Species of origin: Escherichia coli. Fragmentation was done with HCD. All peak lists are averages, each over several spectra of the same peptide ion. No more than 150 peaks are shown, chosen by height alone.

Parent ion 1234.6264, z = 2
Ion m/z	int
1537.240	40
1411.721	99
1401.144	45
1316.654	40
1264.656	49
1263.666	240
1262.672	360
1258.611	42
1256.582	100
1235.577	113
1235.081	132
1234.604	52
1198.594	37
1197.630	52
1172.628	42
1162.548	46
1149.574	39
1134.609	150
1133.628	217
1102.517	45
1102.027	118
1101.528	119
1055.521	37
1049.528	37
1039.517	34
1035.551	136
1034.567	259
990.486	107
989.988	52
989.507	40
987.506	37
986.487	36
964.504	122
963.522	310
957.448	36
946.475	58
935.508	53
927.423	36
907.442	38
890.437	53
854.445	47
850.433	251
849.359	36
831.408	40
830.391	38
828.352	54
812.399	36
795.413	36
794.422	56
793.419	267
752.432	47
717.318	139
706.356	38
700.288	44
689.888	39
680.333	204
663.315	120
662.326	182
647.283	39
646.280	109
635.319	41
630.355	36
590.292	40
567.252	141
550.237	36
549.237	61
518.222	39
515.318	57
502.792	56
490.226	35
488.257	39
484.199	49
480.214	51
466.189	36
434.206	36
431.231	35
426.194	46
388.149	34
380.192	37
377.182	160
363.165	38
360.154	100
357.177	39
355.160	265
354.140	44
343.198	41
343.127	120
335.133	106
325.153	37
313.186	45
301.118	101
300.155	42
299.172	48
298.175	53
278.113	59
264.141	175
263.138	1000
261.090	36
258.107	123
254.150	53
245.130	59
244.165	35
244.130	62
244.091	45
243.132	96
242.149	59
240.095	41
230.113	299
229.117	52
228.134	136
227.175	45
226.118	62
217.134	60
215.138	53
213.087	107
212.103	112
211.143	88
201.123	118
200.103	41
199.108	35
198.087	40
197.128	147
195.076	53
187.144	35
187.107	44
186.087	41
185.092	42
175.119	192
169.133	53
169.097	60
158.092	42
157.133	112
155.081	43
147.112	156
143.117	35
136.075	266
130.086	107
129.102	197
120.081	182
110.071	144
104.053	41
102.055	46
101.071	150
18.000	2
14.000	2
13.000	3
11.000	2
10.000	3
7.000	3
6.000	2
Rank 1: NVEHSILGLAVEPEQYQALNPF (prob. 99%)
Calculated mass: 2467.2383 Da
Order taken from the database: N1-H4, P13-Y16, Q17-A18, P21-F22
Peak labels: 101.071 -> Imm-Q | 102.055 -> Imm-E | 110.071 -> Imm-H | 120.081 -> Imm-F | 136.075 -> Imm-Y | 200.103 -> QA internal | 201.123 -> SI internal | 212.103 -> NP internal | 227.175 -> IL internal | 228.134 -> LN internal | 229.117 -> VE internal | 230.113 -> EQ-CO internal | 240.095 -> EQ-H2O internal | 242.149 -> GLA internal | 245.130 -> y2-H2O | 258.107 -> EQ internal | 263.138 -> y2 | 264.141 -> y2 iso1 | 299.172 -> ALN internal | 300.155 -> AVE internal | 313.186 -> QAL internal | 325.153 -> b3-H2O | 354.140 -> EHS internal | 355.160 -> PEQ internal | 360.154 -> y3-NH3 | 363.165 -> YQA internal | 377.182 -> y3 | 480.214 -> b4 | 484.199 -> EPEQ internal | 518.222 -> PEQY internal | 549.237 -> b5-H2O | 550.237 -> b5-H2O iso1 | 567.252 -> b5 | 646.280 -> PEQYQ internal | 647.283 -> PEQYQ internal iso1 | 662.326 -> b6-H2O | 663.315 -> b6-NH3 | 680.333 -> b6 | 717.318 -> PEQYQA internal | 793.419 -> b7 | 794.422 -> b7 iso1 | 795.413 -> b7 iso2 | 850.433 -> b8 | 890.437 -> b16 2+ | 963.522 -> b9 | 989.988 -> b18 2+ | 990.486 -> b18 2+ iso1 | 1034.567 -> b10 | 1133.628 -> b11 | 1262.672 -> b12 | 1263.666 -> b12 iso1 | 1264.656 -> b12 iso2